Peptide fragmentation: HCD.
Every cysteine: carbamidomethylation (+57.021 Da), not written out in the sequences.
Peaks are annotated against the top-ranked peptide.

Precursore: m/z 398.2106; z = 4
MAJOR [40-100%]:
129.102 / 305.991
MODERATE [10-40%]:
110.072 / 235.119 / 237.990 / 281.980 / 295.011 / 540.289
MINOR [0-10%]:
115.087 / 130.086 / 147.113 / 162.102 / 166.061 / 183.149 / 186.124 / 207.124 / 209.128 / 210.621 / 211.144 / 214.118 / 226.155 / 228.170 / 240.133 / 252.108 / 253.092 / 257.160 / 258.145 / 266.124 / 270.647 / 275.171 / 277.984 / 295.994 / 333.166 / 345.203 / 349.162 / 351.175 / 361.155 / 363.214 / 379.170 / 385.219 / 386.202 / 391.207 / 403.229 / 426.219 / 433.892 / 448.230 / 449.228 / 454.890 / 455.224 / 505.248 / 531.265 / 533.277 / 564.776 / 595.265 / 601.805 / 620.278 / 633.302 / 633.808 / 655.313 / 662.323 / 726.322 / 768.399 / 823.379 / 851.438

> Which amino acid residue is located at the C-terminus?
Lysine, written K.

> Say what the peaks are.
y1-H2O 129.102; imm H 110.072; y4 540.289; y5 655.313; y6 768.399; y3-H2O 385.219; y4++ 270.647; y3-NH3 386.202; y1-NH3 130.086; y7-CH4SO 851.438; y1 147.113; y2-NH3 258.145; y2 275.171; y11+++ iso1 455.224; y11+++ 454.890; y3 403.229; b2 228.170; y2-H2O 257.160; y9++ 564.776; y10++ 633.302; b2-NH3 211.144

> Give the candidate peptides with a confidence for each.
- VKPHNVM(+15.99)IDHQQK - high, 99%